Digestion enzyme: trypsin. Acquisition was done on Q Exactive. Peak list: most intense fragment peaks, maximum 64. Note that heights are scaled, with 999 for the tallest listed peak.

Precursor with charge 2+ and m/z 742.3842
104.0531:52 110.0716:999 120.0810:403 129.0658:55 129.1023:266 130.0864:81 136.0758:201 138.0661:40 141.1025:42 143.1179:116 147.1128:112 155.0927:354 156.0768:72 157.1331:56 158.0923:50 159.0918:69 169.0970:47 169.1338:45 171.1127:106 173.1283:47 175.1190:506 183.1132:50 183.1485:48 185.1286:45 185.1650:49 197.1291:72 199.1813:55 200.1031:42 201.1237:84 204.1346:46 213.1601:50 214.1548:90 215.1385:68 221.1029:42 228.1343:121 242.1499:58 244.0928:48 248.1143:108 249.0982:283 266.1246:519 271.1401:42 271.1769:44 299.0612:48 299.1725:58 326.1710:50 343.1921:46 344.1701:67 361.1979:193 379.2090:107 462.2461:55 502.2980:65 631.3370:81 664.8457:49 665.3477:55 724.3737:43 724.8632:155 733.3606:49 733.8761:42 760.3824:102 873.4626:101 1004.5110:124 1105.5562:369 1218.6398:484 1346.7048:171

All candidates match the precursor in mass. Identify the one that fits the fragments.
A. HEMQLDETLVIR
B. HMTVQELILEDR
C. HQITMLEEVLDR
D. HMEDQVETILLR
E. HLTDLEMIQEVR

It's C: HQITMLEEVLDR. b and y ions matched: 2 for A, 2 for B, 12 for C, 2 for D and 2 for E.

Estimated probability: 0.99
Explained peaks:
175.1190 → y1+
502.2980 → y4+
631.3370 → y5+
760.3824 → y6+
873.4626 → y7+
1004.5110 → y8+
1105.5562 → y9+
1218.6398 → y10+
1346.7048 → y11+
266.1246 → b2+
379.2090 → b3+
724.3737 → b6+
158.0923 → y1-NH3+
664.8457 → y11-H2O++
248.1143 → b2-H2O+
249.0982 → b2-NH3+
361.1979 → b3-H2O+
462.2461 → b4-H2O+
733.8761 → prec-NH3++
185.1650 → VL-CO internal
197.1291 → IT-H2O internal
213.1601 → VL internal
214.1548 → QI-CO internal
215.1385 → IT internal
242.1499 → QI internal
104.0531 → immonium M
110.0716 → immonium H
665.3477 → y11-H2O++ isotope